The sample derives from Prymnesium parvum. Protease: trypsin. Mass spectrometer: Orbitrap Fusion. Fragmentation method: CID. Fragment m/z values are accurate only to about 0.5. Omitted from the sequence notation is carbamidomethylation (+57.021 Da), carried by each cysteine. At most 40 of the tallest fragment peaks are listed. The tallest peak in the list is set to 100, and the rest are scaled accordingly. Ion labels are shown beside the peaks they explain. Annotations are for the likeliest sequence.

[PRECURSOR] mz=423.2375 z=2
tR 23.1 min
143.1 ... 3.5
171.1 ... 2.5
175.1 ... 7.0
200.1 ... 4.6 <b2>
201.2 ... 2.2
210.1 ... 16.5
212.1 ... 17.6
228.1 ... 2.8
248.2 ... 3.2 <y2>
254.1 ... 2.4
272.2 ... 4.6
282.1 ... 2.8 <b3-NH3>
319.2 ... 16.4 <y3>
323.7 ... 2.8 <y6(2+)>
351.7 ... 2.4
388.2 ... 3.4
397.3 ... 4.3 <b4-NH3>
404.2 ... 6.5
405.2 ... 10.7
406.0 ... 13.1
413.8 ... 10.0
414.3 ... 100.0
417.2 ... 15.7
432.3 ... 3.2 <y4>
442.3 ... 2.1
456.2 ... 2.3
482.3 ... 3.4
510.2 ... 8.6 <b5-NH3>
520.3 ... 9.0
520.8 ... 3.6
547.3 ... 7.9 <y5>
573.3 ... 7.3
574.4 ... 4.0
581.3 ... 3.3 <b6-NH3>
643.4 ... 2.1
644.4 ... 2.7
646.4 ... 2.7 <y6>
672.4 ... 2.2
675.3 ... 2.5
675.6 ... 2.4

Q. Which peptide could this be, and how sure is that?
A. QAVDIATK
Match confidence: very high